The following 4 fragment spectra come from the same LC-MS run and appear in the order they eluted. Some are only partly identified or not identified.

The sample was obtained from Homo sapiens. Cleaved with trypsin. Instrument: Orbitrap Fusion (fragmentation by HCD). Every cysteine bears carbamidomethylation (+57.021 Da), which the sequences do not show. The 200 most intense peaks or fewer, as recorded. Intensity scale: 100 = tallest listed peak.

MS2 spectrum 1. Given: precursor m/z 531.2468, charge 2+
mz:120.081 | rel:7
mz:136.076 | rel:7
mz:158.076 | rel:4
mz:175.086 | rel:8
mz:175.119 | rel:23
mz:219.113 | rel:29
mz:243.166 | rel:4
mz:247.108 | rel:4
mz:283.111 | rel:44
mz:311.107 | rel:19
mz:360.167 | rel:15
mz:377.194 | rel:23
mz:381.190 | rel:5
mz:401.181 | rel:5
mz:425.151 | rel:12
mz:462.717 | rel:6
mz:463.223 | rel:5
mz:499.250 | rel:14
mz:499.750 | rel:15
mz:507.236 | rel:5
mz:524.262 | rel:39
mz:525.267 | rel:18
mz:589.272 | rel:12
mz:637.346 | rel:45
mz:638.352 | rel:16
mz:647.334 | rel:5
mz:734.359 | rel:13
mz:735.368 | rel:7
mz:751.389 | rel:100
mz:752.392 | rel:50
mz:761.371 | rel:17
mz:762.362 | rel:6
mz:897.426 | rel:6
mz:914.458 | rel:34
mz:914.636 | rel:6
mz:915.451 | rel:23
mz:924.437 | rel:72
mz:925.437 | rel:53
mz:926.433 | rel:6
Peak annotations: y_1 +R at 175.12, y_2 +W[+15.9949] at 377.19, y_3 +F at 524.26, y_4 +L at 637.35, y_5 +N at 751.39, y_6 +Y at 914.46, b_2 +M[+15.9949]Y at 311.11, b_3 +N at 425.15, y_2-17 at 360.17, y_3-17 at 507.24, y_5-17 at 734.36, y_6-17 at 897.43, b_2-64 at 247.11, a_2 at 283.11, prec-64^2 at 499.25, immonium F at 120.08, immonium Y at 136.08, prec-64^2+i at 499.75, y_3+i at 525.27, y_4+i at 638.35, y_5-17+i at 735.37, y_5+i at 752.39
Interpretation: M[+15.9949]YNLFW[+15.9949]R - 0.90
Monoisotopic mass: 1060.4800 Da | Cleavages seen: 6 of 6 | Protein's organism: Homo sapiens | Neutral mass: 1060.479 Da

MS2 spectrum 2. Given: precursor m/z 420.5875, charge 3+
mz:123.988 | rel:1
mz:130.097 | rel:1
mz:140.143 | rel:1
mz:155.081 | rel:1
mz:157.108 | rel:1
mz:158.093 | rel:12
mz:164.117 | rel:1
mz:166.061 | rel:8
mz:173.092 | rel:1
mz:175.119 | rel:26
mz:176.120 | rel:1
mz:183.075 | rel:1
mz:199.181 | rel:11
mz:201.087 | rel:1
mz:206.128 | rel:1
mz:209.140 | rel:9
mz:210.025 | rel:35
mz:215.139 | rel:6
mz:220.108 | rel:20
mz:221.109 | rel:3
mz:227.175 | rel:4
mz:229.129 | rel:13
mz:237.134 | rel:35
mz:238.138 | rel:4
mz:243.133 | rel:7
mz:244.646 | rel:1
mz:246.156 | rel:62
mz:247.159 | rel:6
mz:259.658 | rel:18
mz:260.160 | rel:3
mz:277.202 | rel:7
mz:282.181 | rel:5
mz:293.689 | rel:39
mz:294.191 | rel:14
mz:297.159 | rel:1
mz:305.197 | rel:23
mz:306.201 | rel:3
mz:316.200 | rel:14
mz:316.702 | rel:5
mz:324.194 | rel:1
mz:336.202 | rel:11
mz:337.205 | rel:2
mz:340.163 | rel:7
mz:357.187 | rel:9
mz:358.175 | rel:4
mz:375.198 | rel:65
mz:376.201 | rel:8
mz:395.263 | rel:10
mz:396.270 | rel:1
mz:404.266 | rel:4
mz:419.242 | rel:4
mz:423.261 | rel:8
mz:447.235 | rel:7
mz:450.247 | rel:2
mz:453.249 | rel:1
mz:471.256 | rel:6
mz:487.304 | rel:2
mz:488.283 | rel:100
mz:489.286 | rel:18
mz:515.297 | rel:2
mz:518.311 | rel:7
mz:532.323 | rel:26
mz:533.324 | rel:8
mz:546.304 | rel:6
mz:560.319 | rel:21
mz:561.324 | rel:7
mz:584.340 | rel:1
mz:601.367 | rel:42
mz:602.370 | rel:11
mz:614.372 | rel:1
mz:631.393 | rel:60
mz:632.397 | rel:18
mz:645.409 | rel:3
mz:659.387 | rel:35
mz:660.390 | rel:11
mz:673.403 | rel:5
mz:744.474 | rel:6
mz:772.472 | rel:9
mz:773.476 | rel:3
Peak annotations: y_1 +R at 175.12, y_2 +A at 246.16, y_3 +E at 375.20, y_4 +I at 488.28, y_4^2 at 244.65, y_5 +L at 601.37, b_2 +VH at 237.13, b_3 +V at 336.20, b_5 +N[-17.0265]L at 546.30, b_6 +L at 659.39, b_7 +L at 772.47, y_1-18 at 157.11, y_1-17 at 158.09, y_2-17 at 229.13, y_3-18 at 357.19, y_3-17 at 358.18, y_4-17 at 471.26, y_5-17 at 584.34, a_2 at 209.14, a_5 at 518.31, a_6 at 631.39, a_7 at 744.47, int. EA-28 at 173.09, int. EA-18 at 183.08, int. LL-28 at 199.18, int. EA at 201.09, int. IE-28 at 215.14, int. LL at 227.18, int. IE at 243.13, int. N[-17.0265]LL at 324.19, int. VN[-17.0265]LL at 423.26, int. HVN[-17.0265]L at 447.24, y_1+i at 176.12, b_2+i at 238.14, y_2+i at 247.16, b_3+i at 337.21, y_3+i at 376.20, y_4+i at 489.29, y_5+i at 602.37, a_6+i at 632.40, b_6+i at 660.39, b_7+i at 773.48
Interpretation: VHVN[-17.0265]LLLIEAR - 0.30 or VHVN[-17.0265]LLLLEAR - 0.30 or anything else - 0.40
Mass alone cannot separate the I and L versions.
Neutral mass: 1258.741 Da

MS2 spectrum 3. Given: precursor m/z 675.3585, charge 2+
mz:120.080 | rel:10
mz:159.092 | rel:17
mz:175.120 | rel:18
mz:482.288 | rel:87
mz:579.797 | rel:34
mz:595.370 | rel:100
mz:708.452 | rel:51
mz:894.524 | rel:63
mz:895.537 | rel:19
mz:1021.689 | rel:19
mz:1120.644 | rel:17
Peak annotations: y_1 +R at 175.12, y_4 +GLH at 482.29, y_5 +L at 595.37, y_6 +L at 708.45, y_7 +W at 894.52, y_9 +PE at 1120.64, immonium W at 159.09
Interpretation: GGDPEWLLGLHR - 0.90
Monoisotopic mass: 1348.6888 Da | Cleavages seen: 6 of 11 | Protein's organism: Homo sapiens | Neutral mass: 1348.702 Da | Cleavage: one end was not made by the enzyme

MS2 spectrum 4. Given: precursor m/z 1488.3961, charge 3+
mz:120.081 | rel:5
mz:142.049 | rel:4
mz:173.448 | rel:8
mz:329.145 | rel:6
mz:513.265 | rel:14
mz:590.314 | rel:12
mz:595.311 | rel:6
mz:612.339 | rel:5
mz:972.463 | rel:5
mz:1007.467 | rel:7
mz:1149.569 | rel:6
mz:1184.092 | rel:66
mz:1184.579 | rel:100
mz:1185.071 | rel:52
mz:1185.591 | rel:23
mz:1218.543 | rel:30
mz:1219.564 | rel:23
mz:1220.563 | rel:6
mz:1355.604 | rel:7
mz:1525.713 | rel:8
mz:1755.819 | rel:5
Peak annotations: y_9 at 1218.54, y_10 +H at 1355.60, y_12 +GL at 1525.71, y_14 +VM at 1755.82, y_20^2 at 1184.09, int. VDN at 329.15, immonium F at 120.08
Interpretation: EGAESLEQHLGLEALMSSGRVDNLAVVMGLHPDYFTSFWR picked at isotope +1 - 0.60 or anything else - 0.40
Neutral mass: 4462.166 Da (M+1 peak)